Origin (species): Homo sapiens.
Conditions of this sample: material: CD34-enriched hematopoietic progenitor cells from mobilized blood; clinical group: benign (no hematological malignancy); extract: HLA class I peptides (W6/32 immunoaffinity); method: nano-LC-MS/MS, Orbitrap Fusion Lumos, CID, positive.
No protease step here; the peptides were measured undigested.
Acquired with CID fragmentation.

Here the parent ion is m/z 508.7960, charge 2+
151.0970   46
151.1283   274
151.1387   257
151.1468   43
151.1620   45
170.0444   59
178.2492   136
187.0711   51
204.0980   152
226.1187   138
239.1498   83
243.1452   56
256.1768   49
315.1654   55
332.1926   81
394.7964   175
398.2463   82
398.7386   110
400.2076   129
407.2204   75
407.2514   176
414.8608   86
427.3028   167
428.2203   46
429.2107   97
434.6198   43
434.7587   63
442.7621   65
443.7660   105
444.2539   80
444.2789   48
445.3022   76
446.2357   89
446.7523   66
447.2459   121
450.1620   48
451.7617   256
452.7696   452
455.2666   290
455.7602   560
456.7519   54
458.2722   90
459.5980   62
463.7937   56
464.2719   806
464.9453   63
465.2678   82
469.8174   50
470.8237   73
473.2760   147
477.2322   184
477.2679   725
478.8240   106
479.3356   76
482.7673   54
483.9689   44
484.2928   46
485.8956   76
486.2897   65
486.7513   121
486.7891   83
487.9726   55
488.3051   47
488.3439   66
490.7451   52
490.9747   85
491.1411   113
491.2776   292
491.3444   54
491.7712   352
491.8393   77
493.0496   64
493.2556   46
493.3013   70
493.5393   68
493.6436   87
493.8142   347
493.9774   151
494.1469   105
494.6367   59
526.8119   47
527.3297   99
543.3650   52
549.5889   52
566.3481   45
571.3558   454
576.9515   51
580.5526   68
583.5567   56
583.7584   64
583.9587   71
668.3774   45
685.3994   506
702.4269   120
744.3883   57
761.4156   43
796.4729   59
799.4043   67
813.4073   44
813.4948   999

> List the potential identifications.
VRTTINKNA
Probability: 0.99
Alternative assignments: none found

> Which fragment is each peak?
187.0711 [y2-NH3], 204.0980 [y2], 239.1498 [b2-NH3], 256.1768 [b2], 315.1654 [y3-NH3], 332.1926 [y3], 398.2463 [b7-H2O²⁺], 398.7386 [b7-NH3²⁺], 407.2514 [b7²⁺], 429.2107 [y4-NH3], 446.2357 [y4], 455.2666 [b8-H2O²⁺], 455.7602 [b8-NH3²⁺], 458.2722 [b4], 464.2719 [b8²⁺], 543.3650 [a5], 571.3558 [b5], 668.3774 [b6-NH3], 685.3994 [b6], 744.3883 [y7-NH3], 761.4156 [y7], 796.4729 [b7-NH3], 813.4948 [b7]